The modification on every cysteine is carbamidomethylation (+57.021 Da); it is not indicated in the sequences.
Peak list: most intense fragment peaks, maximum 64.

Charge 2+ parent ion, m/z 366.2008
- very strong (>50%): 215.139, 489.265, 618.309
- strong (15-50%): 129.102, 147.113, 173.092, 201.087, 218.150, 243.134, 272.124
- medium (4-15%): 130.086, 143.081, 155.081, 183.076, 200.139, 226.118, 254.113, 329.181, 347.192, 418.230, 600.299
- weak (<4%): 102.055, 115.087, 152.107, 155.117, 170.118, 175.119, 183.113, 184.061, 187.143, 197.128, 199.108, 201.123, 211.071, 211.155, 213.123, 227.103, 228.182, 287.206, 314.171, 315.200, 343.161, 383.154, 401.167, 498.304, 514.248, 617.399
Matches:
#1 LEAAEAK [99%]
Mods: none
Molecular formula: C31H54N8O12
Matched intensity: 91%
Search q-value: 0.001
Order taken from the database: none
Interpreted peaks: 102.055 (Imm-E) | 115.087 (AA-CO internal) | 129.102 (y1-H2O) | 130.086 (y1-NH3) | 143.081 (AA internal) | 147.113 (y1) | 173.092 (EA-CO internal) | 183.076 (EA-H2O internal) | 200.139 (y2-H2O) | 201.087 (EA internal) | 201.123 (y2-NH3) | 215.139 (a2) | 218.150 (y2) | 243.134 (b2) | 254.113 (EAA-H2O internal) | 272.124 (EAA internal) | 314.171 (b3) | 329.181 (y3-H2O) | 343.161 (AAEA internal) | 347.192 (y3) | 401.167 (EAAE internal) | 418.230 (y4) | 489.265 (y5) | 514.248 (b5) | 600.299 (y6-H2O) | 618.309 (y6)

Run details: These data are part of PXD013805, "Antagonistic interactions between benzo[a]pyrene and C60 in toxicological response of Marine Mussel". Organism: Mytilus galloprovincialis. Digestive gland homogenised in RIPA buffer; 100 µg protein digested by FASP with trypsin, STAGE-tip cleanup; nano RSLC separation, positive ESI on Orbitrap Velos Pro, data-dependent top-10 CID, label-free. Conditions of this sample: material: digestive gland. The peptides result from digestion with trypsin. For these measurements the instrument was LTQ Orbitrap Velos.